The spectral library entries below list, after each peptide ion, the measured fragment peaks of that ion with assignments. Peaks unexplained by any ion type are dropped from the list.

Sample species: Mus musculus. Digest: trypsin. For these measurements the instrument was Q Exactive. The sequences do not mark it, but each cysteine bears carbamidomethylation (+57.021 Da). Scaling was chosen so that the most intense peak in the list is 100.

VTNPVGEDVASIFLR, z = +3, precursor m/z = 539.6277
120.081,44.8 imm F
169.134,75.0 internal-PV-CO
173.129,48.8 a2
175.119,83.8 y1
187.071,21.5 internal-GE
197.128,18.8 internal-PV
201.123,31.6 b2
233.165,30.8 internal-IF-CO
254.150,29.4 internal-PVG
261.159,10.3 internal-IF
271.176,25.9 y2-NH3
288.203,22.8 y2
297.155,10.7 b3-H2O
315.166,24.0 b3
383.192,10.9 internal-PVGE
435.271,91.7 y3
498.220,60.5 internal-PVGED
548.356,42.7 y4
635.388,100.0 y5
706.424,76.9 y6
1106.579,17.7 y10
ID confidence: secure, 99%

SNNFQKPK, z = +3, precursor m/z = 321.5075
120.081,100.0 imm F
129.103,65.8 y1-H2O
130.087,13.4 y1-NH3
147.113,26.9 y1
184.072,12.4 b2-H2O
202.082,14.1 b2
226.155,19.6 y2-H2O
244.166,56.9 y2
372.260,11.8 y3
ID confidence: secure, 98%

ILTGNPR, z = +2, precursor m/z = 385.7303
112.087,3.9 imm R-NH3
157.109,1.9 y1-H2O
158.093,8.1 y1-NH3
159.077,3.3 internal-TG
175.119,12.7 y1
187.144,2.6 internal-LT-CO
199.181,54.5 a2
215.139,2.5 internal-LT
227.176,10.6 b2
255.145,61.1 y2-NH3
272.172,21.2 y2
273.120,5.3 internal-TGN
369.189,9.2 y3-NH3
426.211,1.5 y4-NH3
443.237,19.2 y4
526.275,2.3 y5-H2O
527.255,3.1 y5-NH3
544.285,100.0 y5
639.357,11.0 y6-H2O
657.369,31.8 y6
ID confidence: secure, 99%

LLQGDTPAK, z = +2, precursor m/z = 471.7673
101.071,32.6 imm Q
129.102,54.4 y1-H2O
130.086,27.0 y1-NH3
147.113,57.2 y1
199.181,100.0 a2
218.150,21.5 y2
227.175,31.7 b2
315.203,95.5 y3
349.677,9.6 y7-H2O²⁺
416.250,29.7 y4
588.299,27.0 y6
698.347,13.3 y7-H2O
699.330,34.3 y7-NH3
716.358,15.2 y7
ID confidence: secure, 99%

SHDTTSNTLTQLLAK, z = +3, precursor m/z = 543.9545
101.071,16.7 imm Q
110.072,40.0 imm H
129.102,100.0 y1-H2O
130.086,29.6 y1-NH3
147.113,40.0 y1
197.103,13.3 a2
199.181,18.5 internal-LL-CO
201.124,22.3 y2-NH3
215.139,42.1 internal-TL
218.150,48.8 y2
225.098,85.1 b2
227.176,19.2 internal-LL
230.113,54.2 internal-TQ
331.235,25.1 y3
340.125,25.0 b3
343.197,39.4 internal-LTQ
441.174,14.1 b4
444.317,13.0 y4
524.211,11.3 b5-H2O
572.376,11.1 y5
611.241,10.1 b6-H2O
673.424,34.1 y6
743.294,11.1 b7
ID confidence: secure, 99%

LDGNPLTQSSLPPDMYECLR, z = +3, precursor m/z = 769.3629
101.071,5.4 imm Q
136.076,12.6 imm Y
175.119,38.3 y1
183.149,26.0 internal-PL-CO
185.092,17.1 internal-PD-CO
201.124,9.6 a2
211.144,16.1 internal-PL
213.087,41.2 internal-PD
229.119,18.6 b2
230.114,15.6 internal-TQ
294.181,15.8 internal-PLT-H2O
310.140,29.7 internal-PPD
312.192,15.4 internal-PLT
344.127,17.4 internal-PDM
400.182,15.3 b4
440.250,14.0 internal-PLTQ
448.234,27.2 y3
480.209,9.5 b5-NH3
542.234,36.8 y8²⁺
577.276,31.7 y4
590.760,100.0 y9²⁺
593.293,14.7 b6-NH3
610.319,10.1 b6
740.339,37.2 y5
871.380,66.8 y6
986.407,53.0 y7
995.484,8.6 b10-H2O
1083.460,92.8 y8
1180.514,66.3 y9
ID confidence: secure, 99%